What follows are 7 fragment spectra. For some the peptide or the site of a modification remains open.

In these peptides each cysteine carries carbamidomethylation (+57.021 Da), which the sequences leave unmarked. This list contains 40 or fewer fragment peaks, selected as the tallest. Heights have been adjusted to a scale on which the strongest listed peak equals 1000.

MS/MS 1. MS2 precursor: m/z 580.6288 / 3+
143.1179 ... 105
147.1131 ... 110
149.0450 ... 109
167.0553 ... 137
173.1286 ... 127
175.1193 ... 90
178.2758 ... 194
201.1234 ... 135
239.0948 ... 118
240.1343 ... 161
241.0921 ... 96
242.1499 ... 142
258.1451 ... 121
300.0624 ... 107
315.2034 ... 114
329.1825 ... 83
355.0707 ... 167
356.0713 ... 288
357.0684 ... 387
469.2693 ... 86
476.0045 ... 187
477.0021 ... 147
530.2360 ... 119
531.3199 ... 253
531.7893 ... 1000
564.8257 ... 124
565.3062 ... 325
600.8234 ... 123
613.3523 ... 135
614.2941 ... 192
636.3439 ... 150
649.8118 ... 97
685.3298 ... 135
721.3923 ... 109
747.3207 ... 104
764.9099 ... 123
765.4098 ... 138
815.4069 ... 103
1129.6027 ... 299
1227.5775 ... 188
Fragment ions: y1 = 147.11, y3 = 315.20, y10 = 1227.58, y10^2 = 614.29, y11^2 = 649.81, y12^2 = 685.33, b2 = 201.12, b3 = 258.15, y10-98 = 1129.60, y10-98^2 = 565.31, y11-98^2 = 600.82, y12-98^2 = 636.34, y14-98^2 = 721.39, y15-98^2 = 764.91, b3-18 = 240.13, a2 = 173.13, internal GLA = 242.15, internal SGLA = 329.18, y15-98^2 isotope = 765.41
Rank 1: LSGLAAPDYTRLS(+79.97)PAK 0.90; LSGLAAPDYT(+79.97)RLSPAK 0.05
These differ only in where the modification sits.

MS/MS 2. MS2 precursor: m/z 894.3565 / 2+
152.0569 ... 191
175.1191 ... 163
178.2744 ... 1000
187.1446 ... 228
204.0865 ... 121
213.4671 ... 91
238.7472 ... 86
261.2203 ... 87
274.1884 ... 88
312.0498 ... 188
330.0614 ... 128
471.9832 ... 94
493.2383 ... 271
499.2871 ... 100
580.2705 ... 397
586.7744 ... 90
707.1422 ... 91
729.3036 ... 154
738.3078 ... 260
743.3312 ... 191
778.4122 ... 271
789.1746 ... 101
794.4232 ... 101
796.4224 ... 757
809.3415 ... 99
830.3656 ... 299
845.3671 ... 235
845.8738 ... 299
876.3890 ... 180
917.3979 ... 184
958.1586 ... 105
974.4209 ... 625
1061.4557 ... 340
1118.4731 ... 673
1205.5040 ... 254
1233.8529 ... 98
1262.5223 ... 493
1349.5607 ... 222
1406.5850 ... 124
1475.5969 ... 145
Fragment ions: y1 = 175.12, y5 = 493.24, y6 = 580.27, y7 = 743.33, y8 = 830.37, y9 = 917.40, y10 = 974.42, y11 = 1061.46, y12 = 1118.47, y13 = 1205.50, y14 = 1262.52, y15 = 1349.56, y16 = 1406.59, y17-98 = 1475.60, y17-98^2 = 738.31, a2 = 187.14, precursor-98^2 = 845.37, precursor-98^2 isotope = 845.87
Rank 1: TLS(+79.97)GSGSGSGSSYSGSSSR 0.90; T(+79.97)LSGSGSGSGSSYSGSSSR 0.10
These differ only in where the modification sits.

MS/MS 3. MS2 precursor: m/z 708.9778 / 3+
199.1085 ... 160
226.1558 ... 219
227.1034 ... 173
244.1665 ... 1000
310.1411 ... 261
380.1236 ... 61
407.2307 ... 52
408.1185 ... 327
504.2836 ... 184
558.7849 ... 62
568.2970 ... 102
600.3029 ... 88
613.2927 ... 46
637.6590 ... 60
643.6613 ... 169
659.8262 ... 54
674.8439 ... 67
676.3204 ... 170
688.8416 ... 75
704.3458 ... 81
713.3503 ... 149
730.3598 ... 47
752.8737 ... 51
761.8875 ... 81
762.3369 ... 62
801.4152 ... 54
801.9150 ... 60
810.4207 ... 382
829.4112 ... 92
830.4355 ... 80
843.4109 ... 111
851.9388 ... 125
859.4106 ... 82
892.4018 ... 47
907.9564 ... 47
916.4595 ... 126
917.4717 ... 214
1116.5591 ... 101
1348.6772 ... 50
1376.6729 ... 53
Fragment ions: y2 = 244.17, y3 = 407.23, y4 = 504.28, y15^2 = 859.41, b2 = 227.10, b3 = 408.12, y2-18 = 226.16, y9-98 = 917.47, y14-98^2 = 761.89, y15-98^2 = 810.42, b3-98 = 310.14, b16-98^2 = 892.40, a2 = 199.11, a3 = 380.12, precursor-98^3 = 676.32
Rank 1: PET(+79.97)PPRQSHSGSIS(+79.97)PYPK 0.70; PET(+79.97)PPRQSHSGS(+79.97)ISPYPK 0.20; PET(+79.97)PPRQSHS(+79.97)GSISPYPK 0.05
These differ only in where the modification sits.

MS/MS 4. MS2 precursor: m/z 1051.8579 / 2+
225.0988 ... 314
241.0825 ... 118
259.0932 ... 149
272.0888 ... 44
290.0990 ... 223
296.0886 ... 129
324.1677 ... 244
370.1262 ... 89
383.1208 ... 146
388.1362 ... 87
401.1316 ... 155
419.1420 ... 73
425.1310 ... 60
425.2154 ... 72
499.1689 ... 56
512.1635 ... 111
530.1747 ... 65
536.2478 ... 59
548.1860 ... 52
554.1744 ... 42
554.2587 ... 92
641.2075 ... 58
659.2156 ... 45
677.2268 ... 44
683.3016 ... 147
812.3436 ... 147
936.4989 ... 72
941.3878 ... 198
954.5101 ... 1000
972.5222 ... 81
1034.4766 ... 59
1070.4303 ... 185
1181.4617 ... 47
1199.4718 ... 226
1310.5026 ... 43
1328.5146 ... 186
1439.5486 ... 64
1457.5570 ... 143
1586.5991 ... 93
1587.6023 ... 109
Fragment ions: b2 = 225.10, b3 = 324.17, b4 = 425.22, b5 = 554.26, b6 = 683.30, b7 = 812.34, b8 = 941.39, b9 = 1070.43, b10 = 1199.47, b11 = 1328.51, b12 = 1457.56, b13 = 1586.60, y3-98 = 290.10, y4-98 = 419.14, y5-98 = 548.19, y6-98 = 677.23, b5-18 = 536.25, b10-18 = 1181.46, b11-18 = 1310.50, b12-18 = 1439.55, internal EE-18 = 241.08, internal EE = 259.09, internal EEE-18 = 370.13, internal EEE = 388.14, b13 isotope = 1587.60
Rank 1: SHVTEEEEEEEEEES(+79.97)DS 0.60; SHVTEEEEEEEEEESDS(+79.97) 0.35
These differ only in where the modification sits.

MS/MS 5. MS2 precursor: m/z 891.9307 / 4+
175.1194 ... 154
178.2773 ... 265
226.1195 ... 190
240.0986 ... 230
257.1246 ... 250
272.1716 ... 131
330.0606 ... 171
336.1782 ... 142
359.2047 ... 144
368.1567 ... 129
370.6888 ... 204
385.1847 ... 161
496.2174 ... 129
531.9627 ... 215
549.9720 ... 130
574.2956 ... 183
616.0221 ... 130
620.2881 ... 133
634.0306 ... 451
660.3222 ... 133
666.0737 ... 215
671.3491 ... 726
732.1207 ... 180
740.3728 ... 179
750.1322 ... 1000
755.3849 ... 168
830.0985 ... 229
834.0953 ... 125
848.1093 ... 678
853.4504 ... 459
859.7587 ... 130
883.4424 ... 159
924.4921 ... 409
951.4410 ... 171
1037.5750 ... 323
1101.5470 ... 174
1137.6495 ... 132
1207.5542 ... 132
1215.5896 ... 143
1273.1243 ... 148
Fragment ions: nothing assigned
Rank 1: none found

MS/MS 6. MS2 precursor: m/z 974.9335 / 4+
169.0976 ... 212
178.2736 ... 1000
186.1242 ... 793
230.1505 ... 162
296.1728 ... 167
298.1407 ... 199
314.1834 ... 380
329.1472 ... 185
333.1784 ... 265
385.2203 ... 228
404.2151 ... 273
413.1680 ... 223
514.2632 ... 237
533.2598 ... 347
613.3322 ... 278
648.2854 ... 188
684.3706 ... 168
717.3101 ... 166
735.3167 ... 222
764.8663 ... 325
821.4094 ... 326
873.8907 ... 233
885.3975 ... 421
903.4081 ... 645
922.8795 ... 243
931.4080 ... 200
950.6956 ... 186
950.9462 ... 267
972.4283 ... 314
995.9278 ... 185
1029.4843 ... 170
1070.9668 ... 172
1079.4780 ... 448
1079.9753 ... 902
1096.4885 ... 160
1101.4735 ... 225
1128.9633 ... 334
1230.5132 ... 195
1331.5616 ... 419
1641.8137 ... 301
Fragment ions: y3 = 333.18, y4 = 404.22, y5 = 533.26, y6 = 648.29, y7 = 735.32, y9 = 903.41, y17^2 = 922.88, b2 = 186.12, b3 = 314.18, b4 = 385.22, b5 = 514.26, b6 = 613.33, b7 = 684.37, b14^2 = 764.87, b15 = 1641.81, b15^2 = 821.41, y7-18 = 717.31, y9-18 = 885.40, y10-98 = 972.43, y11-98 = 1101.47, y12-98 = 1230.51, y13-98 = 1331.56, y17-98^2 = 873.89, y21-98^2 = 1079.48, b2-17 = 169.10, b3-18 = 296.17, internal TK = 230.15, internal PAE = 298.14, internal QAE = 329.15, y21-98^2 isotope = 1079.98
Rank 1: GKQAEVANQETKEDLPAENGETKTEES(+79.97)PASDEAGEK 0.98

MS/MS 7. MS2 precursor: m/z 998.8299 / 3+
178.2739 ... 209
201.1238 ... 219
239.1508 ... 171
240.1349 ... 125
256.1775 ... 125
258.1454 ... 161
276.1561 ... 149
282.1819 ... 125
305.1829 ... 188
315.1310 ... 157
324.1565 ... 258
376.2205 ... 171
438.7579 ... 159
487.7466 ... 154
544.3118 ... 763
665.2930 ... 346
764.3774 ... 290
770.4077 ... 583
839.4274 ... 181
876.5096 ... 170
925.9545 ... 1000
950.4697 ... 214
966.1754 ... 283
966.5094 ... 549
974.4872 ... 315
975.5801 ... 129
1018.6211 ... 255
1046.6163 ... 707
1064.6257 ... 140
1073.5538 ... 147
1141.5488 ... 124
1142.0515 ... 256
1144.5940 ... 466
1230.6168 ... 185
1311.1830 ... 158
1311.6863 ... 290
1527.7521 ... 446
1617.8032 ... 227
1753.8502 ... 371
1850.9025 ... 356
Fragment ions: nothing assigned
Rank 1: no confident match

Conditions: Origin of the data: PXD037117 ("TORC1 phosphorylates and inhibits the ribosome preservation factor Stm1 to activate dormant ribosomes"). Species in the dataset: Saccharomyces cerevisiae and Homo sapiens. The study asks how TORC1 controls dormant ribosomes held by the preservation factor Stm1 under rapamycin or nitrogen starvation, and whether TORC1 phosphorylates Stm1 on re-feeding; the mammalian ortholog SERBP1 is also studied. MS instrument: Orbitrap Fusion Lumos.